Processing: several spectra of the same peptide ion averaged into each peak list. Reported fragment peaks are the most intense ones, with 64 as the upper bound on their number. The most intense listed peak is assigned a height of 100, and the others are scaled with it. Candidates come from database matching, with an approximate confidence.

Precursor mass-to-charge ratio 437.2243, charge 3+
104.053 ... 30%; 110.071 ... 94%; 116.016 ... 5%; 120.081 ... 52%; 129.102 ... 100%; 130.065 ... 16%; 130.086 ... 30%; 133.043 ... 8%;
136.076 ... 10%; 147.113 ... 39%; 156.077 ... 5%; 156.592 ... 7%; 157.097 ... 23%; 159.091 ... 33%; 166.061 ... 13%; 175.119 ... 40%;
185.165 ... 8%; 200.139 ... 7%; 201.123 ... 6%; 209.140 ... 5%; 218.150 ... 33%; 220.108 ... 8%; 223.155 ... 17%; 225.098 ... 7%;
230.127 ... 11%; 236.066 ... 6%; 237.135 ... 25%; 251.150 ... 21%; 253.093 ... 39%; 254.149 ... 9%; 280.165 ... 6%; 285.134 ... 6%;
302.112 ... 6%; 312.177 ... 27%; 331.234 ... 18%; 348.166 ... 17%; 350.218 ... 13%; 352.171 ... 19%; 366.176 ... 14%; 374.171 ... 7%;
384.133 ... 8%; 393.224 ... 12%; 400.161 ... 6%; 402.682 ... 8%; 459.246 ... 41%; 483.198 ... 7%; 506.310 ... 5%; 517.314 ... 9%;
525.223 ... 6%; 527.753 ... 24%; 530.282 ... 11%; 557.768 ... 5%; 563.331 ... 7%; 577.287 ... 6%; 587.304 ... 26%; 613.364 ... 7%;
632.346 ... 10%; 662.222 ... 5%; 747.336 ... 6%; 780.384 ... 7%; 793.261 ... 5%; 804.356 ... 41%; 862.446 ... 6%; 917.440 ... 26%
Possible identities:
#1 (+43.01)-IVHLGC(+57.02)GAFHR 0.99
Molecular formula: C57H88N20O14S
Cleavages seen: 10 of 10
Protein: D-mannonate oxidoreductase (uxuB, P39160)
Species: Escherichia coli
Residues whose order the peaks leave open: none
Marked peaks: a1 129.102; imm H 110.071; imm F 120.081; y3 459.246; y7 804.356; y1 175.119; y2 312.177; y8 917.440; y5 587.304; internal VH 237.135; y9²⁺ 527.753; b1 157.097; internal HL 251.150; y9³⁺ 352.171; internal HL-CO 223.155; internal VHL 350.218; b3 393.224; y3²⁺ 230.127; y4 530.282; y7²⁺ 402.682; imm C(cam) 133.043; y2²⁺ 156.592; b7 780.384; y6²⁺ 374.171; b5 563.331; internal FH 285.134; y6 747.336; y10²⁺ 577.287; b4 506.310; internal VH-CO 209.140

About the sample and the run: The biological material was derived from Escherichia coli. The experiment used HCD for fragmentation.